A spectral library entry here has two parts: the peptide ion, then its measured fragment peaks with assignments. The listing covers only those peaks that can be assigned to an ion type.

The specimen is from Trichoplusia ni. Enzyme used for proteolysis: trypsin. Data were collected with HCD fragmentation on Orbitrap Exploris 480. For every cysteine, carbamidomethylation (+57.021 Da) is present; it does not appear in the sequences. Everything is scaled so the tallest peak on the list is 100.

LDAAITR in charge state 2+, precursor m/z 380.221
175.120 15 y1
187.073 6 int. DA
201.124 33 a2
229.120 47 b2
258.110 8 int. DAA
259.142 14 y2-NH3
276.169 12 y2
300.159 10 b3
389.253 19 y3
460.289 25 y4
531.328 100 y5
646.356 91 y6
Assignment confidence: 99%

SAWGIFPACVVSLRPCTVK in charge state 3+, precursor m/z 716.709
120.081 45 immonium F
129.103 14 y1-H2O
131.082 14 a2
159.077 14 b2
159.093 100 immonium W
244.110 25 int. WG
329.131 16 int. PAC
345.159 10 b3
402.180 29 b4
428.199 14 int. PACV
527.269 8 int. PACVV
604.316 11 y5
659.855 10 y11 2+
743.903 75 y13 2+
760.415 10 y6
817.440 44 y14 2+
960.538 30 y8
1059.607 29 y9
1158.681 12 y10
1318.715 13 y11
1389.738 16 y12
1486.800 14 y13
Assignment confidence: 99%